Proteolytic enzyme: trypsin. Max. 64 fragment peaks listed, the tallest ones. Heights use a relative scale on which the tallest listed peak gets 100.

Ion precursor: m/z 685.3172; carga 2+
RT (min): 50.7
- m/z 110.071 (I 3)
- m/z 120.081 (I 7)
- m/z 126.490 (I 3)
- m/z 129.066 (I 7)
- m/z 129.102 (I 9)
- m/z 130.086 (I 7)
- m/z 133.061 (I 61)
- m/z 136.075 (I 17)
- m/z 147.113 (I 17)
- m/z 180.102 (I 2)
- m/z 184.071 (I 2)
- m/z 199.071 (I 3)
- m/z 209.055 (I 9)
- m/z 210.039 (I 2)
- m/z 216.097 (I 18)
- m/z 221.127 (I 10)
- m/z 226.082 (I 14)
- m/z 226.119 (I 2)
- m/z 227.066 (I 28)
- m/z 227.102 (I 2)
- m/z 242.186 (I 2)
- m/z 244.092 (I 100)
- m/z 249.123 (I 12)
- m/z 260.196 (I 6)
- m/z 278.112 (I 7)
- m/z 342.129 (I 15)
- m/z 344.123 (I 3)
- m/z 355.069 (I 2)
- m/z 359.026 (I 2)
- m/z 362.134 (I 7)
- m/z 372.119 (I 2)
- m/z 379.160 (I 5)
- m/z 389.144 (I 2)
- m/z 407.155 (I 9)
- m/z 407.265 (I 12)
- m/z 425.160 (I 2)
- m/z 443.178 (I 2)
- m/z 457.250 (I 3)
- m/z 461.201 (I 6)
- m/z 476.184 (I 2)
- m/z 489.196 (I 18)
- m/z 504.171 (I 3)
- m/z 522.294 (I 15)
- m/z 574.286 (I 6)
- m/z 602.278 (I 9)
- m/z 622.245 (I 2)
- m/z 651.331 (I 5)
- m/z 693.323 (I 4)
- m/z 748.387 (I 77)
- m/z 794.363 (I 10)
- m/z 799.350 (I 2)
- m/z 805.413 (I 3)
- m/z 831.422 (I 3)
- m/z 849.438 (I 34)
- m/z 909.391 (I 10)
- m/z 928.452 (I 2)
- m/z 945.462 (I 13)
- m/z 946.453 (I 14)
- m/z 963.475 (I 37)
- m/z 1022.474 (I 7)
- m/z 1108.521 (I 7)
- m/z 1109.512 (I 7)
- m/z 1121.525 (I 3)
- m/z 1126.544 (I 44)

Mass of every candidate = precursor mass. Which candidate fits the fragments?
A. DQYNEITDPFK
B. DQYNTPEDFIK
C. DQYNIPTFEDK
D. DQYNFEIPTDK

Choose B, DQYNTPEDFIK. Matching the b and y ions to the spectrum gives 6 for A, 12 for B, 6 for C and 6 for D.

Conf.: 99%
Labelled peaks: {"147.113": "y1", "260.196": "y2", "407.265": "y3", "522.294": "y4", "651.331": "y5", "748.387": "y6", "849.438": "y7", "963.475": "y8", "1126.544": "y9", "244.092": "b2", "407.155": "b3", "622.245": "b5", "129.102": "y1-H2O", "130.086": "y1-NH3", "242.186": "y2-H2O", "831.422": "y7-H2O", "945.462": "y8-H2O", "946.453": "y8-NH3", "1108.521": "y9-H2O", "1109.512": "y9-NH3", "226.082": "b2-H2O", "227.066": "b2-NH3", "389.144": "b3-H2O", "504.171": "b4-NH3", "216.097": "a2", "379.160": "a3", "227.102": "internal PE", "278.112": "internal YN", "342.129": "internal PED", "443.178": "internal TPED", "489.196": "internal PEDF", "602.278": "internal PEDFI", "120.081": "imm. F", "136.075": "imm. Y"}
Apparently also in the isolation window: TFVIDTPEYER [z=2] - b2 249.123, y5 693.323, y6 794.363, y7 909.391, y8 1022.474